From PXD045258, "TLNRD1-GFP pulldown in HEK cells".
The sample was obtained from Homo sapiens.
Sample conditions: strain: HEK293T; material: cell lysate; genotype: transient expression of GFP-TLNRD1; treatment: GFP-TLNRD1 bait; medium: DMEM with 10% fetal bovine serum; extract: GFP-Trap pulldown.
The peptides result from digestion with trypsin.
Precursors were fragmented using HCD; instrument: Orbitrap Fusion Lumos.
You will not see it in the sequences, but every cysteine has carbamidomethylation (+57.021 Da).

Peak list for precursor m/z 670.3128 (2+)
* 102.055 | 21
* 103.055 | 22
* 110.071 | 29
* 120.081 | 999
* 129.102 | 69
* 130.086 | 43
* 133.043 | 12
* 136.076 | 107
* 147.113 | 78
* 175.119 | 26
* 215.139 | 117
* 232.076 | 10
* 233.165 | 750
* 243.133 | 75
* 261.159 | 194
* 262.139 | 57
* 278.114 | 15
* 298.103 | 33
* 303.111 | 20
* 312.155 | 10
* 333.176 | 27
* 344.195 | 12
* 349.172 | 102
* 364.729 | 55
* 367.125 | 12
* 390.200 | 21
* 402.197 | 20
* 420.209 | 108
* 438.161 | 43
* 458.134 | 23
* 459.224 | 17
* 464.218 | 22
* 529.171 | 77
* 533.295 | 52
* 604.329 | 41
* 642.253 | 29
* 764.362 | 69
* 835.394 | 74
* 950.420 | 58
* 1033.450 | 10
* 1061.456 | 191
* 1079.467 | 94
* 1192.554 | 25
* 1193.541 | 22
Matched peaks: [(120.08, "imm(F)"), (129.10, "y1-H2O"), (130.09, "y1-NH3"), (133.04, "imm(C(cam))"), (147.11, "y1"), (215.14, "int(LT[Formyl]-CO)"), (232.08, "int(AC)"), (233.17, "a2"), (243.13, "int(LT[Formyl])"), (261.16, "b2"), (262.14, "y2"), (303.11, "int(ACA)"), (349.17, "y3"), (390.20, "b3"), (402.20, "y4-H2O"), (420.21, "y4"), (533.30, "y5"), (604.33, "y6"), (764.36, "y7"), (835.39, "y8"), (950.42, "y9"), (1061.46, "y10-H2O"), (1079.47, "y10"), (1192.55, "y11")]
Plausible peptides:
1. FLT[Formyl]DACALASDK [90%]
Modified residues: formylation on T3 | Elemental formula: C57H90N14O21S | Mass error: -1.1 ppm | Intensity explained: 84% | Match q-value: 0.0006 | Source protein: Talin rod domain-containing protein 1 (TLNRD1, Q9H1K6) | Observed mass: 1338.611 Da